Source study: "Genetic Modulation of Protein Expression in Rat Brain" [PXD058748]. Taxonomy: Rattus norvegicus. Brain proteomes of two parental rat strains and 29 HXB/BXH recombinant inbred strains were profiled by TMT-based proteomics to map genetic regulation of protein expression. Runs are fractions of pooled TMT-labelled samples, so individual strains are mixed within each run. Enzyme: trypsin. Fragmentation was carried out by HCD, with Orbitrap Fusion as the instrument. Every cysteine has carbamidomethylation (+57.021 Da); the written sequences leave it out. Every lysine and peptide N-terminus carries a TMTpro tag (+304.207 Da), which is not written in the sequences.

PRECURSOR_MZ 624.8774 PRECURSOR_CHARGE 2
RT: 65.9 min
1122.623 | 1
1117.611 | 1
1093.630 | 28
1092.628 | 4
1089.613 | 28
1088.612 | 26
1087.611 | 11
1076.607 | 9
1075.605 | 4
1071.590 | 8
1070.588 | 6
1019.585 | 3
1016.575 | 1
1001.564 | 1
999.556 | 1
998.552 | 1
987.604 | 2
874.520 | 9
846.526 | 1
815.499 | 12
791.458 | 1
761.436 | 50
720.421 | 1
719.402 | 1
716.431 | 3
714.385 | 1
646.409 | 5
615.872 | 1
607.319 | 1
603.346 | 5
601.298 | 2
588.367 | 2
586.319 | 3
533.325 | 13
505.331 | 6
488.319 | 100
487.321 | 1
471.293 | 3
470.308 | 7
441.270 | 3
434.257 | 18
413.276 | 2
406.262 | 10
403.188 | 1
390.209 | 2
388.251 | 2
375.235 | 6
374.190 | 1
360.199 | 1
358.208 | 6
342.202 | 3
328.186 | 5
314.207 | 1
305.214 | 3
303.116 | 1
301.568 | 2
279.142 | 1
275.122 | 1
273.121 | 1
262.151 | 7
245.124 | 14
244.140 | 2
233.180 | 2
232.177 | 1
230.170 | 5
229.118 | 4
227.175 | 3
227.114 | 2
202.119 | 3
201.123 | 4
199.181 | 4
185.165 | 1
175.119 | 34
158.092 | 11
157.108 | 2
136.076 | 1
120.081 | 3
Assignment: IDLDLLSR 0.99
Chemical formula: C49[13C]7H98N12[15N]2O17
Error: -0.6 ppm
Bond coverage: 6 of 7
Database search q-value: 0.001
From protein: ALF transcription elongation factor 2 (Aff2, A0A0G2K1Y9)
Protein positions: 803-810
Organism: Rattus norvegicus
Order taken from the database: I1-D2
Fragment annotation: y1-H2O at 157.108; y1-NH3 at 158.092; y1 at 175.119; internal LL-CO at 199.181; internal LS at 201.123; internal LL at 227.175; internal DL at 229.118; y2-H2O at 244.140; y2-NH3 at 245.124; y2 at 262.151; cleaved tag at 305.214; internal LLS at 314.207; internal LDL at 342.202; y3-NH3 at 358.208; y3 at 375.235; y4-H2O at 470.308; y4-NH3 at 471.293; y4 at 488.319; a2 at 505.331; b2 at 533.325; y5-NH3 at 586.319; y5 at 603.346; parent-H2O^2 at 615.872; b3 at 646.409; y6 at 716.431; b4 at 761.436; a5 at 846.526; b5 at 874.520; b6 at 987.604